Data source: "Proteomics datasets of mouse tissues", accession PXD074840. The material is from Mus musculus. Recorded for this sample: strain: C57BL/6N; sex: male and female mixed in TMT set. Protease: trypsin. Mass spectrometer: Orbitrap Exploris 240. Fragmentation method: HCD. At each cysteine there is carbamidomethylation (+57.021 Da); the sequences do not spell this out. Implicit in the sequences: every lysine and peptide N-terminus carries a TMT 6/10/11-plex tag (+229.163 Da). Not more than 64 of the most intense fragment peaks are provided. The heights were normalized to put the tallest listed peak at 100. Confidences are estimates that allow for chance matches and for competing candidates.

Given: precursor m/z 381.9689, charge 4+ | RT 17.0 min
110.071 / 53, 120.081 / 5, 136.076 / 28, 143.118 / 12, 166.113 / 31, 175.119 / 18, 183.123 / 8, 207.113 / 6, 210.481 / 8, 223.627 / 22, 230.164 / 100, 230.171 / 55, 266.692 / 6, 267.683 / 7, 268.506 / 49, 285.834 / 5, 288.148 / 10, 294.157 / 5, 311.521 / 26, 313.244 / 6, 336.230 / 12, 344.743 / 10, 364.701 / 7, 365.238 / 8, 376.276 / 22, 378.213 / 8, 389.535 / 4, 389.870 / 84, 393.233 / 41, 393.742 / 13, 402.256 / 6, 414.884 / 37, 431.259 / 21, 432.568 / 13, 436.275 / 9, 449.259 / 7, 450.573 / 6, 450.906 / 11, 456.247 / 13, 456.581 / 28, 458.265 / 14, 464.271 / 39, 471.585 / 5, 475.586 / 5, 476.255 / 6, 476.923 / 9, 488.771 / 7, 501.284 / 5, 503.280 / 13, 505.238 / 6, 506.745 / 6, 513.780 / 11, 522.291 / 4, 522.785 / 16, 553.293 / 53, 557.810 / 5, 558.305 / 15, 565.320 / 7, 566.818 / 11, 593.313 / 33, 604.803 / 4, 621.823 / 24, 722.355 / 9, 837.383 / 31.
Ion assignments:
mz,ion
136.076,immonium Y
230.164,y(3)+++
230.171,cleaved tag
266.692,y(2)++
268.506,y(4)+++
311.521,y(5)+++
336.230,y(3)-NH3++
344.743,y(3)++
365.238,a(1)+
376.276,y(1)+
378.213,y(7)+++
393.233,b(1)+
393.742,y(4)-NH3++
402.256,y(4)++
436.275,a(2)+
458.265,y(5)-NH3++
464.271,b(2)+
522.291,y(6)-H2O++
522.785,y(6)-NH3++
557.810,y(7)-H2O++
558.305,y(7)-NH3++
565.320,a(3)+
566.818,y(7)++
593.313,b(3)+
722.355,b(4)+
837.383,b(5)+
What it could be:
- YAEEDRRK, 99%
Precursor error: +0.2 ppm | Intensity explained: 50% | Bonds covered: 7 of 7 | Protein match: Stress-70 protein, mitochondrial (Hspa9, P38647) | Location: 568-575 | Neutral mass: 1523.846 Da | Stretches of unproven order: none